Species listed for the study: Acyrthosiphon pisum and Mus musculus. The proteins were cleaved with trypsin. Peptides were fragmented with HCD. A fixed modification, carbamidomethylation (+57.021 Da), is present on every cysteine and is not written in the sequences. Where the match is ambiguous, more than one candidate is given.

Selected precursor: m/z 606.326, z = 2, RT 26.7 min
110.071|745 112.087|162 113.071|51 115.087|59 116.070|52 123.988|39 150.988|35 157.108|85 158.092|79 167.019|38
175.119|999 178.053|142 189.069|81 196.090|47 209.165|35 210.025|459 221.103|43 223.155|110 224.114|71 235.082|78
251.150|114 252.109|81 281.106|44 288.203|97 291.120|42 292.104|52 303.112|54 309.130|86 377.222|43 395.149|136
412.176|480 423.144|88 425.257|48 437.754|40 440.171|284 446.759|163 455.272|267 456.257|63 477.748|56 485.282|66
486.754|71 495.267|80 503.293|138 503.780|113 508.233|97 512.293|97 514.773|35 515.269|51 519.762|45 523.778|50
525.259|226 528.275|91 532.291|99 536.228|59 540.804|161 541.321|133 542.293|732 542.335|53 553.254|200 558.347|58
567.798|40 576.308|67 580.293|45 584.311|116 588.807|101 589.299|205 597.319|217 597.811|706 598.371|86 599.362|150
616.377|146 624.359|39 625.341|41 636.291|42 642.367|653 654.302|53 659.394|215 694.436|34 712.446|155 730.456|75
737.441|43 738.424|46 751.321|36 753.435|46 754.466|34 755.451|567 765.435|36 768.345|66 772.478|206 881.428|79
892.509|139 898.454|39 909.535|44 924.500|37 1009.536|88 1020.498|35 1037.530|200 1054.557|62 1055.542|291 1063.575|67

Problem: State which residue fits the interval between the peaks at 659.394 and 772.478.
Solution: The separation is 113.084, consistent with leucine or isoleucine (L/I) at residue mass 113.084.

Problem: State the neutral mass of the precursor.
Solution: Using (m/z − 1.00728) × 2, the mass is 1210.637 Da.

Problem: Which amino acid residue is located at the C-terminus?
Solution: Arginine, R.

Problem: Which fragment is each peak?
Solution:
mz,ion
110.071,immonium H
112.087,immonium R-17
157.108,y1-18
158.092,y1-17
175.119,y1
189.069,b2
223.155,internal HL-28
224.114,internal NH-28
251.150,internal HL
252.109,internal NH
303.112,b3
309.130,internal GNH
412.176,a4
423.144,b4-17
440.171,b4
446.759,y7-17(2+)
455.272,y7(2+)
485.282,internal TNLR
503.293,y8-18(2+)
503.780,y8-17(2+)
512.293,y8(2+)
525.259,a5
532.291,y9-17(2+)
536.228,b5-17
540.804,y9(2+)
541.321,y4-17
553.254,b5
558.347,y4
597.319,precursor-18(2+)
597.811,precursor-17(2+)
636.291,b6-18
642.367,y5-17
654.302,b6
659.394,y5
751.321,b7-17
754.466,y6-18
755.451,y6-17
768.345,b7
772.478,y6
881.428,b8
892.509,y7-17
909.535,y7
1009.536,a9
1020.498,b9-17
1037.530,b9
1063.575,y9-17

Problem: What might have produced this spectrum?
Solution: MGNHLTNLRR (0.99)

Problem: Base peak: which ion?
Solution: The signal at m/z 175.119 is annotated y1: the last residue (R), charge 1+.

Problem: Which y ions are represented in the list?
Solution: y1, y4, y5, y6, y7, y8 and y9.

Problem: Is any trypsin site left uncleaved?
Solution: 1 altogether: after R9.

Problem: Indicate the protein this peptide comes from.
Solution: Ferritin light chain 1 (Ftl1, P29391, Mus musculus), residues 145 to 154 (shared; other genes: 5).